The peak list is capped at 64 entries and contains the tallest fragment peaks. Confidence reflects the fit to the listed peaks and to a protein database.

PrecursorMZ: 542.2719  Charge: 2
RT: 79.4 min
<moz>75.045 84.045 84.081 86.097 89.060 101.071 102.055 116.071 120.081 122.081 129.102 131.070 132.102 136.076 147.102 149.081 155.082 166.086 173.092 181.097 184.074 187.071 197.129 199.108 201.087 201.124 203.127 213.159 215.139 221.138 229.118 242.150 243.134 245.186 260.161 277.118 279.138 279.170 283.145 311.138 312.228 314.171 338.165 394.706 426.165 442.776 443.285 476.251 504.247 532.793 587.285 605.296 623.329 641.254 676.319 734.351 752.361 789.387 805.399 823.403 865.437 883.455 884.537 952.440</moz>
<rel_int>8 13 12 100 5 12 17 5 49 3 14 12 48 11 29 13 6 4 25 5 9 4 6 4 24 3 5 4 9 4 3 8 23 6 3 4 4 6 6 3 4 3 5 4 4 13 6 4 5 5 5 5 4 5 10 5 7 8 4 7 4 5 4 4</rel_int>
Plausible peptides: {"AEIYQTVM[Oxidation]L": "favoured, 70%", "FYDSQPTLI": "outside chance, 15%"}
The evidence is split between these peptides.
Peak assignments (top candidate):
84.045 E-H2O immonium
86.097 L/I immonium
101.071 Q immonium
102.055 E immonium
132.102 y1
136.076 Y immonium
173.092 a2
201.087 b2
215.139 y2-CH4SO
279.138 y2
314.171 b3
587.285 b5-H2O
605.296 b5
752.361 y6-H2O
805.399 b7
865.437 y7-H2O
883.455 y7
952.440 b8

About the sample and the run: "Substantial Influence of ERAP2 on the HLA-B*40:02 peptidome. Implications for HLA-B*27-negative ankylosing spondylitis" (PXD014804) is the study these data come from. Sample origin: Homo sapiens. The experiment did not involve protease digestion of the sample. Mass spectrometer: Q Exactive. Fragmentation method: HCD.